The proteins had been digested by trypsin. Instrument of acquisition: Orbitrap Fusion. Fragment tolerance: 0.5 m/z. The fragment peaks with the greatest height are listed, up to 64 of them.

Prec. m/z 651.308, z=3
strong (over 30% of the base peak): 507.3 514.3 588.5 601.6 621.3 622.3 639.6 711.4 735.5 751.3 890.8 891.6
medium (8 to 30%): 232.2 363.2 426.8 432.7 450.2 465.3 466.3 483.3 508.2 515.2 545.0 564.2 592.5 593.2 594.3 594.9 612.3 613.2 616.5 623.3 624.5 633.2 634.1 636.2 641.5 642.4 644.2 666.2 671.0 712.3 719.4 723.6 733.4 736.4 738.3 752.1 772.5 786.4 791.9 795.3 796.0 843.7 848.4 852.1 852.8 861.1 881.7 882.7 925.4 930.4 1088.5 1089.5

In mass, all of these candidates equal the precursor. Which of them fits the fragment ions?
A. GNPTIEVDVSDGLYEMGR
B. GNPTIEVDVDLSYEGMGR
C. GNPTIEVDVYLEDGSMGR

C fits best.

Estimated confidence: very strong, 99%
Ion assignments: 232.2 y2 | 363.2 y3 | 432.7 y8++ | 450.2 y4 | 465.3 b5-H2O | 483.3 b5 | 507.3 y5 | 508.2 y5 isotope | 514.3 y9++ | 545.0 b10++ | 564.2 y10++ | 592.5 b11-H2O++ | 594.3 b6-H2O | 601.6 b11++ | 612.3 b6 | 613.2 b6 isotope | 621.3 y11++ | 622.3 y6 | 623.3 y6 isotope | 671.0 y12++ | 711.4 b7 | 712.3 b7 isotope | 723.6 b13++ | 735.5 y13++ | 751.3 y7 | 786.4 b15-H2O++ | 791.9 y14++ | 795.3 b15++ | 852.1 b16-H2O++ | 861.1 b16++ | 890.8 y16++ | 925.4 b9 | 1088.5 b10 | 1089.5 b10 isotope